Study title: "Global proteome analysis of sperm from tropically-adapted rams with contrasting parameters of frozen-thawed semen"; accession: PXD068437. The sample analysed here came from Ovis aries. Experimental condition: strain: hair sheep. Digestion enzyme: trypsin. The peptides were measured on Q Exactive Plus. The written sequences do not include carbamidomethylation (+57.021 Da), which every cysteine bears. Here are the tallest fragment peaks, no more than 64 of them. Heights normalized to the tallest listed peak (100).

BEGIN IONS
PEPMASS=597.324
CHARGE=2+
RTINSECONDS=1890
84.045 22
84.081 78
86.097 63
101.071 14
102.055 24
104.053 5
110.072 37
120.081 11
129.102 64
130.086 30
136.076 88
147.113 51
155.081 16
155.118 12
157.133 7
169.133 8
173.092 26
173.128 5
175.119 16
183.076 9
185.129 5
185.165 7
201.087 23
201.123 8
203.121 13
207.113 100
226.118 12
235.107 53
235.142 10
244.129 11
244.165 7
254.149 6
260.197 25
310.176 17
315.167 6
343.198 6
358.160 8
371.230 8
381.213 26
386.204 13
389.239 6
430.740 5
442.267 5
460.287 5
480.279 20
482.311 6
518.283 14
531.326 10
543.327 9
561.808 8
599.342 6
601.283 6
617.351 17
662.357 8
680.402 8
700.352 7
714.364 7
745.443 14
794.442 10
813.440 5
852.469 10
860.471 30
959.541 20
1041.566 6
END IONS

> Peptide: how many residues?
It has 10 residues.

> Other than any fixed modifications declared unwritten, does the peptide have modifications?
None.

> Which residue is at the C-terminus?
The residue is lysine (K).

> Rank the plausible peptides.
AYVDKVEELK
Probability correct: 0.99

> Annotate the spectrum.
84.045 Imm-E-H2O; 84.081 Imm-K-NH3; 86.097 Imm-L/I; 102.055 Imm-E; 129.102 y_1-H2O; 130.086 y_1-NH3; 136.076 Imm-Y; 147.113 y_1; 207.113 a_2; 235.107 b_2; 244.129 int(DK); 260.197 y_2; 343.198 int(VDK); 358.160 int(VEE); 371.230 y_3-H2O; 389.239 y_3; 430.740 y_7++; 442.267 int(VDKV); 480.279 y_8++; 518.283 y_4; 561.808 y_9++; 599.342 y_5-H2O; 617.351 y_5; 745.443 y_6; 860.471 y_7; 959.541 y_8

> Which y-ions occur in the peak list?
y1, y2, y3, y4, y5, y6, y7, y8 and y9.

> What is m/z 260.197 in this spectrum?
mz=260.197; ion=y_2; description=the last 2 residues (LK), charge 1+

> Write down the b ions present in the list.
b2.

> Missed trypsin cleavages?
Missed cleavages: 1; C-terminal to K5.